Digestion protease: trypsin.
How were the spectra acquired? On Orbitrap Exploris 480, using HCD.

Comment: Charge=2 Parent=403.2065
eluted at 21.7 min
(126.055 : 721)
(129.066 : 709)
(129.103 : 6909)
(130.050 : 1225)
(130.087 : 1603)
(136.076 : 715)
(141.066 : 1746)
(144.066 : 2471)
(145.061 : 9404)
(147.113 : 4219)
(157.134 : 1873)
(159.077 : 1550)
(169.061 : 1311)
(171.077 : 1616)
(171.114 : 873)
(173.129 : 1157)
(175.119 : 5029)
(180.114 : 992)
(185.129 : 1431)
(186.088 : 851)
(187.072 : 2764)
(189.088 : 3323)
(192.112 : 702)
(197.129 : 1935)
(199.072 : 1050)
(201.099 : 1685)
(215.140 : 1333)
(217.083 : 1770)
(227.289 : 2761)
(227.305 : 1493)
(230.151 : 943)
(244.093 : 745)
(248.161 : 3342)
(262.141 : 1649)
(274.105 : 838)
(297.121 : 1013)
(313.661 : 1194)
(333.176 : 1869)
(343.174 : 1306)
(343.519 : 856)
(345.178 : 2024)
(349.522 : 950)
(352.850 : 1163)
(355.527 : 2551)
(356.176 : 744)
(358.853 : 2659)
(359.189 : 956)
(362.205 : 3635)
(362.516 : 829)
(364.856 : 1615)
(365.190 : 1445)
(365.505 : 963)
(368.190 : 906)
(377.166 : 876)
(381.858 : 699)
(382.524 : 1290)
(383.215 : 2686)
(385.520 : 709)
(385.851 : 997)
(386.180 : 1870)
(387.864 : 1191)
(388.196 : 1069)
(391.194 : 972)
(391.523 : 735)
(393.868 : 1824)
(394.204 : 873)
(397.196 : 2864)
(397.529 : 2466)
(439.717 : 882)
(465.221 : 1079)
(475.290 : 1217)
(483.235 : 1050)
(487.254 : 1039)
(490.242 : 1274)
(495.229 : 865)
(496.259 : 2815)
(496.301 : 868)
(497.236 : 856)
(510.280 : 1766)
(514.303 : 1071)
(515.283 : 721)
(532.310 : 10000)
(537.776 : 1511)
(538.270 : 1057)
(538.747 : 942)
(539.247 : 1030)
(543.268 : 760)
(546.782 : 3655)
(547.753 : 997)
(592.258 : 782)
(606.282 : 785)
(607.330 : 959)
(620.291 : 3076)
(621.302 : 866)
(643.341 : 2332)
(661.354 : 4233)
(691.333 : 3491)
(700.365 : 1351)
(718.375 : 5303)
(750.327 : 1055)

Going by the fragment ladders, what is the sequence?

The precursor ion (m/z 403.2065, charge 2+) has a neutral mass of 804.398 Da.

For the y series, read from the C-terminus and start from water plus a proton (19.018):
y1 147.113: +128.095 = K
y2 248.161: +101.048 = T
y3 362.205: +114.044 = N
y4 475.290: +113.085 = L/I
y5 532.310: +57.020 = G
y6 661.354: +129.044 = E
y7 718.375: +57.021 = G
What is left from the last y ion to MH+: 87.03 = S

b series, N-terminal residue first, counted from a proton (1.007):
b2 145.061: +144.054 = a gap, perhaps G + S
b3 274.105: +129.044 = E

Peptide match SGEGLNTK; calc. mass 804.398 Da. Caveat: nothing in these steps tells L from I.

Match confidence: 99%
Fragment annotation: y1 147.113, y2 248.161, y3 362.205, y4 475.290, y5 532.310, y6 661.354, y7 718.375, b2 145.061, b3 274.105, y1-H2O 129.103, y1-NH3 130.087, y2-H2O 230.151, y3-NH3 345.178, y5-H2O 514.303, y5-NH3 515.283, y6-H2O 643.341, y7-H2O 700.365, precursor-H2O++ 394.204, int. GEG 244.093